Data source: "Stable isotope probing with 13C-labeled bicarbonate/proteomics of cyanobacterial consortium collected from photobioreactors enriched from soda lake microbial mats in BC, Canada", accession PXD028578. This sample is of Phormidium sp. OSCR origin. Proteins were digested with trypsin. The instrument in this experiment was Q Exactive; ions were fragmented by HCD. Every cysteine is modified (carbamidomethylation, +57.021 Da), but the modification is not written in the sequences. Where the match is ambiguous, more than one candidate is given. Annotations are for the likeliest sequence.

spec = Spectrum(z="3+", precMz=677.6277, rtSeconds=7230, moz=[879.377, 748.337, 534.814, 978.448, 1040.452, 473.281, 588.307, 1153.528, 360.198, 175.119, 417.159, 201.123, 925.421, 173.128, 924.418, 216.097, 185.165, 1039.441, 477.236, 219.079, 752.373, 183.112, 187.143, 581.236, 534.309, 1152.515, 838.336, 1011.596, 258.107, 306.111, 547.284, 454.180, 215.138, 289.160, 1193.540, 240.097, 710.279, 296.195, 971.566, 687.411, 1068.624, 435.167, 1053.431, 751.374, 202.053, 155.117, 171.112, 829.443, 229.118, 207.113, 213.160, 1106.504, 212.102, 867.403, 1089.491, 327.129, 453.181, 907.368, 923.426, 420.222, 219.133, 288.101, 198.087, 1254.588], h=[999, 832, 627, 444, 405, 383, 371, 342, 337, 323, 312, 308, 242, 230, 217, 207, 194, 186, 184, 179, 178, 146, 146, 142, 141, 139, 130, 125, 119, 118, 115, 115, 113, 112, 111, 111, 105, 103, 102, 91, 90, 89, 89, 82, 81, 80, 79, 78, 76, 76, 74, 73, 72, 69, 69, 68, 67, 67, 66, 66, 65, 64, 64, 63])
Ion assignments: 175.119 [y1 +R]; 289.160 [y2 +N]; 360.198 [y3 +A]; 473.281 [y4 +L]; 588.307 [y5 +D]; 748.337 [y6 +C]; 879.377 [y7 +M]; 978.448 [y8 +V]; 1106.504 [y9 +Q]; 1193.540 [y10 +S]; 219.079 [b2 +AM[+15.9949]]; 306.111 [b3 +S]; 453.181 [b4 +F]; 581.236 [b5 +Q]; 710.279 [b6 +E]; 838.336 [b7 +Q]; 1053.431 [b9 +SQ]; 288.101 [b3-H2O]; 435.167 [b4-H2O]; 907.368 [b8-H2O]; 198.087 [QS-H2O internal]; 201.123 [DL-CO internal]; 216.097 [QS internal]; 229.118 [DL internal]; 240.097 [QE-H2O internal]; 258.107 [QE internal]
Proposed peptide: AM[+15.9949]SFQEQSQVMCDLANR, 99%
Theoretical neutral mass: 2029.8656 Da
Precursor error: -2.1 ppm
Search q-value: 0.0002
Neutral mass: 2029.861 Da
Residues whose order the peaks leave open: A1-M2